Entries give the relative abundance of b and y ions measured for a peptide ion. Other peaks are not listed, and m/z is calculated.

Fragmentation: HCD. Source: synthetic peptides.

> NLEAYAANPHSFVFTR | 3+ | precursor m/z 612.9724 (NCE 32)
(1409.6960, 10) = y12
(1246.6327, 90) = y11
(1175.5956, 200) = y10
(1104.5585, 280) = y9
(990.5156, 999) = y8
(893.4628, 180) = y7
(805.3915, 200) = y14++
(756.4039, 539) = y6
(740.8702, 220) = y13++
(705.3517, 280) = y12++
(669.3719, 130) = y5
(623.8200, 260) = y11++
(588.3015, 160) = y10++
(552.7829, 80) = y9++
(522.3035, 40) = y4
(495.7614, 390) = y8++
(447.2350, 280) = y7++
(428.2140, 30) = b4
(423.2350, 90) = y3
(357.1768, 220) = b3
(276.1666, 20) = y2
(228.1343, 370) = b2
(175.1190, 80) = y1

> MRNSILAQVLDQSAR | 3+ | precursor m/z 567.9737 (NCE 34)
(1013.5561, 110) = b9
(987.5218, 100) = y9
(916.4847, 170) = y8
(914.4877, 500) = b8
(788.4261, 460) = y7
(786.4291, 320) = b7
(715.3920, 500) = b6
(689.3577, 999) = y6
(621.3372, 10) = b11++
(602.3079, 430) = b5
(576.2736, 719) = y5
(507.2817, 60) = b9++
(489.2238, 120) = b4
(461.2467, 539) = y4
(457.7475, 50) = b8++
(393.7182, 60) = b7++
(358.1996, 60) = b6++
(345.1825, 30) = y6++
(333.1881, 110) = y3
(301.6576, 40) = b5++
(246.1561, 50) = y2
(175.1190, 350) = y1

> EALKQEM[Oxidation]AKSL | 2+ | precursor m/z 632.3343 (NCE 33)
(1045.5347, 180) = b9
(950.4976, 789) = y8
(917.4397, 569) = b8
(846.4026, 310) = b7
(822.4026, 460) = y7
(699.3672, 709) = b6
(694.3440, 290) = y6
(570.3246, 679) = b5
(567.8130, 250) = y10++
(566.7870, 949) = b10++
(565.3014, 400) = y5
(532.2944, 360) = y9++
(523.2710, 160) = b9++
(475.7524, 460) = y8++
(442.2660, 130) = b4
(418.2660, 200) = y4
(350.1872, 100) = b6++
(347.2289, 949) = y3
(314.1711, 919) = b3
(219.1339, 999) = y2
(201.0870, 639) = b2
(132.1019, 270) = y1

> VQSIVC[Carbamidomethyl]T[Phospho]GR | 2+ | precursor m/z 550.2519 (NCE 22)
(872.3696, 999) = y7
(785.3375, 120) = y6
(687.3494, 20) = b6
(672.2535, 240) = y5
(573.1851, 120) = y4
(527.3188, 30) = b5
(500.7177, 120) = y8++
(436.6884, 10) = y7++
(428.2504, 40) = b4
(413.1544, 10) = y3
(315.1663, 110) = b3
(232.1404, 40) = y2
(228.1343, 519) = b2

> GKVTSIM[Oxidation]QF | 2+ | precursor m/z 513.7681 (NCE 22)
(861.4499, 579) = b8
(841.4124, 220) = y7
(742.3440, 210) = y6
(733.3913, 889) = b7
(641.2963, 559) = y5
(586.3559, 849) = b6
(554.2643, 180) = y4
(473.2718, 360) = b5
(441.1802, 999) = y3
(431.2286, 330) = b8++
(386.2398, 969) = b4
(367.1993, 230) = b7++
(294.1448, 629) = y2
(285.1921, 190) = b3
(186.1237, 380) = b2
(166.0863, 500) = y1

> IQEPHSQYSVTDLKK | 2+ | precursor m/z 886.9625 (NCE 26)
(1498.7173, 60) = b13
(1402.7325, 300) = y12
(1385.6332, 200) = b12
(1168.6208, 90) = y10
(953.5302, 100) = y8
(830.4205, 70) = y14++
(820.3948, 50) = b7
(813.9097, 70) = b14++
(790.4669, 80) = y7
(766.3912, 280) = y13++
(701.8699, 999) = y12++
(693.3203, 90) = b12++
(653.3435, 70) = y11++
(604.3665, 90) = y5
(388.2918, 100) = y3
(371.1925, 150) = b3
(275.2078, 60) = y2
(242.1499, 210) = b2

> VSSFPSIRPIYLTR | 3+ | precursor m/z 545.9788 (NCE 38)
(1247.6783, 10) = b11
(768.9303, 939) = y13++
(762.4509, 310) = y6
(725.4142, 739) = y12++
(681.8983, 170) = y11++
(665.3981, 30) = y5
(608.3641, 999) = y10++
(559.8376, 200) = y9++
(552.3140, 30) = y4
(516.3217, 70) = y8++
(459.7796, 20) = y7++
(389.2507, 20) = y3
(276.1666, 30) = y2
(187.1077, 140) = b2
(175.1190, 270) = y1

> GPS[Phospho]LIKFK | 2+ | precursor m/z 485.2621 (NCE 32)
(815.4427, 170) = y6
(648.4443, 999) = y5
(548.2480, 50) = b5
(535.3602, 779) = y4
(456.7513, 110) = y7++
(435.1639, 50) = b4
(422.2762, 829) = y3
(324.7258, 40) = y5++
(322.0799, 350) = b3
(294.1812, 849) = y2
(155.0815, 490) = b2
(147.1128, 490) = y1

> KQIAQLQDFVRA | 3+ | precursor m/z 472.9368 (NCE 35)
(925.5101, 10) = b8
(848.4625, 70) = y7
(735.3784, 300) = y6
(682.4246, 130) = b6
(607.3198, 999) = y5
(586.3271, 30) = b10++
(569.3406, 420) = b5
(536.7929, 270) = b9++
(492.2929, 380) = y4
(463.2587, 10) = b8++
(441.2820, 220) = b4
(370.2449, 180) = b3
(368.1928, 50) = y6++
(345.2245, 170) = y3
(285.1739, 60) = b5++
(257.1608, 50) = b2
(246.6501, 30) = y4++
(246.1561, 110) = y2
(221.1446, 20) = b4++

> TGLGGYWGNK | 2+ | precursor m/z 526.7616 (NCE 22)
(951.4683, 80) = y9
(906.4105, 10) = b9
(894.4468, 170) = y8
(781.3628, 999) = y7
(735.3461, 40) = b7
(724.3413, 220) = y6
(667.3198, 60) = y5
(549.2667, 50) = b6
(504.2565, 120) = y4
(476.2378, 80) = y9++
(447.7271, 500) = y8++
(391.1850, 10) = y7++
(386.2034, 20) = b5
(329.1819, 110) = b4
(318.1772, 110) = y3
(272.1605, 340) = b3
(261.1557, 30) = y2
(159.0764, 250) = b2
(147.1128, 40) = y1

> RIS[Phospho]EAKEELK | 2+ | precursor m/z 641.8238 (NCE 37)
(1023.4507, 100) = b8
(894.4081, 50) = b7
(846.4567, 100) = y7
(765.3655, 90) = b6
(717.4141, 130) = y6
(646.3770, 40) = y5
(637.2705, 270) = b5
(566.2334, 70) = b4
(518.2820, 250) = y4
(512.2289, 100) = b8++
(447.7077, 80) = b7++
(389.2395, 170) = y3
(270.1924, 360) = b2
(260.1969, 969) = y2
(147.1128, 999) = y1

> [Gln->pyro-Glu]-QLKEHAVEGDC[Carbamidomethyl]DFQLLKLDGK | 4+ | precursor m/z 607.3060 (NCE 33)
(1365.5740, 70) = b12
(1250.5470, 40) = b11
(1176.6624, 60) = y10
(1090.5164, 70) = b10
(1061.6354, 80) = y9
(975.4894, 50) = b9
(918.4680, 180) = b8
(914.5670, 160) = y8
(877.3961, 50) = b15++
(868.9298, 110) = y15++
(820.8541, 110) = b14++
(819.3956, 340) = y14++
(789.4254, 260) = b7
(786.5084, 440) = y7
(756.8248, 110) = b13++
(754.8743, 280) = y13++
(726.3636, 90) = y12++
(690.3569, 519) = b6
(683.2906, 999) = b12++
(673.4243, 490) = y6
(668.8501, 170) = y11++
(625.7772, 90) = b11++
(619.3198, 539) = b5
(603.3013, 90) = y16+++
(588.8348, 70) = y10++
(560.3402, 450) = y5
(545.7618, 300) = b10++
(531.3213, 150) = y9++
(488.2484, 70) = b9++
(482.2609, 60) = b4
(459.7376, 170) = b8++
(432.2453, 400) = y4
(395.2163, 170) = b7++
(393.7578, 60) = y7++
(353.2183, 40) = b3
(345.6821, 490) = b6++
(319.1612, 280) = y3
(310.1635, 679) = b5++
(204.1343, 729) = y2
(147.1128, 150) = y1

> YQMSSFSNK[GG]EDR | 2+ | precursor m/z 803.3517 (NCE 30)
(1314.5743, 919) = y10
(1183.5338, 729) = y9
(1096.5018, 420) = y8
(1009.4697, 330) = y7
(862.4013, 360) = y6
(775.3693, 160) = y5
(661.3264, 80) = y4
(657.7908, 150) = y10++
(423.1697, 80) = b3
(419.1885, 50) = y3
(292.1292, 999) = b2
(290.1459, 60) = y2
(175.1190, 110) = y1